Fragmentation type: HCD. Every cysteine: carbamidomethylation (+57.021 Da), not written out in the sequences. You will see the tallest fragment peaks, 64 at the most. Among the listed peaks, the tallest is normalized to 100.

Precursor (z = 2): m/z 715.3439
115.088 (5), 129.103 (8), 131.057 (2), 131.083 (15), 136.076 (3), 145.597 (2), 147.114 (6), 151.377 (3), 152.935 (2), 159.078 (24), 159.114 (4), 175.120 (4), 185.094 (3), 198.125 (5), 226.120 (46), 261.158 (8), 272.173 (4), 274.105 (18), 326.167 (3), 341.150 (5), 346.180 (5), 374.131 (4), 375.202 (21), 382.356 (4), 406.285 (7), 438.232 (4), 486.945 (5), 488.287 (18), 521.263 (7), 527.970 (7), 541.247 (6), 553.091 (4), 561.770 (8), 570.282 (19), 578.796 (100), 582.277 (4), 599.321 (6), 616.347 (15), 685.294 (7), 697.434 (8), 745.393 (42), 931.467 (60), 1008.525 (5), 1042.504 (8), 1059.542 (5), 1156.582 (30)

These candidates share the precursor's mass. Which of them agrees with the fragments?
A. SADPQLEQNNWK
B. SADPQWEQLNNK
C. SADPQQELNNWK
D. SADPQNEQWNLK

B, SADPQWEQLNNK.

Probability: 0.99
What each peak is:
y1	147.114
y2	261.158
y3	375.202
y4	488.287
y5	616.347
y6	745.393
y7	931.467
y9	1156.582
y9++	578.796
b2	159.078
b3	274.105
b6	685.294
y1-H2O	129.103
y5-NH3	599.321
y8-NH3	1042.504
y8-H2O++	521.263
y9-NH3++	570.282
a2	131.083
internal PQ-CO	198.125
internal PQ	226.120
internal DPQ	341.150
internal PQWE	541.247